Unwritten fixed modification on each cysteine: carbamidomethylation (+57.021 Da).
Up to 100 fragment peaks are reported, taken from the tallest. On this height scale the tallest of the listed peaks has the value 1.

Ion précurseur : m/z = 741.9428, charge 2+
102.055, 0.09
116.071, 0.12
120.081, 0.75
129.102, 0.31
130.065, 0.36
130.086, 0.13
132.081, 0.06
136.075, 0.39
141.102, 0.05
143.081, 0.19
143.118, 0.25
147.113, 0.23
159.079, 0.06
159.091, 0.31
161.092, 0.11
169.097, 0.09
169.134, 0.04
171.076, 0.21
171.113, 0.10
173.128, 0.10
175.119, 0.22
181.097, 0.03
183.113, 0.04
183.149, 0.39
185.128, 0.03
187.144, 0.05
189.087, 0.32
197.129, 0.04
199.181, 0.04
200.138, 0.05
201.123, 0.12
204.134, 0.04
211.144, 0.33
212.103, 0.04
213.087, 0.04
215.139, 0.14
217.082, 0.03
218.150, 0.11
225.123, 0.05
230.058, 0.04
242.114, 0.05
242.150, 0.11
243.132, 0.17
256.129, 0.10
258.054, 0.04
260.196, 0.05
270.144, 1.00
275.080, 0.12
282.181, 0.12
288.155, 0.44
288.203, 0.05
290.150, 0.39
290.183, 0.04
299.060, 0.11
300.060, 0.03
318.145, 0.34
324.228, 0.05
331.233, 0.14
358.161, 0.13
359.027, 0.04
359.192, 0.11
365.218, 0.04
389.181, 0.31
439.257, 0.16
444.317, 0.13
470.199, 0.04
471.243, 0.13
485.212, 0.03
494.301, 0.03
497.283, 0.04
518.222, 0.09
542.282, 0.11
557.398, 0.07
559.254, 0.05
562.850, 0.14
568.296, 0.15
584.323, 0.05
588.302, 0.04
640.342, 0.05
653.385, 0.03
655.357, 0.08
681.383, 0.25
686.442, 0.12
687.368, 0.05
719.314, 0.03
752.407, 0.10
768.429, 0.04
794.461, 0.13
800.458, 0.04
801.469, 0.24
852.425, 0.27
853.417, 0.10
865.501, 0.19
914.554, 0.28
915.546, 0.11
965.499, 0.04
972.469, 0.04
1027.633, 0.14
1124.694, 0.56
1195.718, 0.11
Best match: STVAPLIDELLALK (confidence 99%)
Molecular formula: C68H119N15O21
Theoretical neutral mass: 1481.8705 Da
Precursor error: +0.4 ppm
Intensity explained: 41%
Backbone bonds with an ion: 12 of 13
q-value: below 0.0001
Measured neutral mass: 1481.871 Da
Interpreted peaks:
- y1 +K, 147.113
- y2 +L, 260.196
- y3 +A, 331.233
- y4 +L, 444.317
- y5 +L, 557.398
- y6 +E, 686.442
- y7 +D, 801.469
- y8 +I, 914.554
- y9 +L, 1027.633
- y10 +P, 1124.694
- y10++, 562.850
- y11 +A, 1195.718
- b2 +ST, 189.087
- b3 +V, 288.155
- b4 +A, 359.192
- y1-H2O, 129.102
- y1-NH3, 130.086
- b2-H2O, 171.076
- b3-H2O, 270.144
- a2, 161.092
- internal APL, 282.181
- internal PLI, 324.228
- internal IDE, 358.161
- internal PLID, 439.257
- internal LIDE, 471.243
- internal PLIDE, 568.296
- internal PLIDEL, 681.383
- imm E, 102.055

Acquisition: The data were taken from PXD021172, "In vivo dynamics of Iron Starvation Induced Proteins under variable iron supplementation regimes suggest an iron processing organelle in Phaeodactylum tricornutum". organism=Phaeodactylum tricornutum. Experimental condition: material: cells. The proteins underwent trypsin digestion. Source instrument: Q Exactive Plus.